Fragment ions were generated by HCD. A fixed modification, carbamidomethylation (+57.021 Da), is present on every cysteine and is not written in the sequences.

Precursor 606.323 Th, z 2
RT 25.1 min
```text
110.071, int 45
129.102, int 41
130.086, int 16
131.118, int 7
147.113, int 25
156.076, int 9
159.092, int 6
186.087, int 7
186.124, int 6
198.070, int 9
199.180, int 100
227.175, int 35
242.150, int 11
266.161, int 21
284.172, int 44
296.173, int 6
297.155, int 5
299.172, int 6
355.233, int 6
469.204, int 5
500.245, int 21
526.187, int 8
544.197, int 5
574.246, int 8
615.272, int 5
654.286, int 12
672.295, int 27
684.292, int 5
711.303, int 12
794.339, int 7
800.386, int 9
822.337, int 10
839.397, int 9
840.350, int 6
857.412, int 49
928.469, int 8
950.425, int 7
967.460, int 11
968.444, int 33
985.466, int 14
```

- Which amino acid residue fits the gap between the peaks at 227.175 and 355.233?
  Difference 128.058, in line with glutamine (Q) (residue mass 128.059).

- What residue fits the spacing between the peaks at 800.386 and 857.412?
  The gap amounts to 57.026; the matching residue is glycine (G) at residue mass 57.021.

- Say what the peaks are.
  147.113 [y(1) +K] | 284.172 [y(2) +H] | 500.245 [y(4) +SE] | 615.272 [y(5) +D] | 672.295 [y(6) +G] | 800.386 [y(7) +K] | 857.412 [y(8) +G] | 985.466 [y(9) +Q] | 227.175 [b(2) +LL] | 355.233 [b(3) +Q] | 928.469 [b(9)] | 129.102 [y(1)-H2O] | 130.086 [y(1)-NH3] | 266.161 [y(2)-H2O] | 654.286 [y(6)-H2O] | 839.397 [y(8)-H2O] | 967.460 [y(9)-H2O] | 968.444 [y(9)-NH3] | 199.180 [a(2)] | 186.087 [internal QG] | 186.124 [internal GK] | 242.150 [internal LQ] | 299.172 [internal LQG] | 110.071 [immonium H]

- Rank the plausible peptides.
  LLQGKGDSEHK
Confidence in the match: 0.99

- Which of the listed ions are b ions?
  b2, b3 and b9.

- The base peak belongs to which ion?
  The ion a(2) accounts for m/z 199.180: the first 2 residues (LL), charge 1+, minus CO.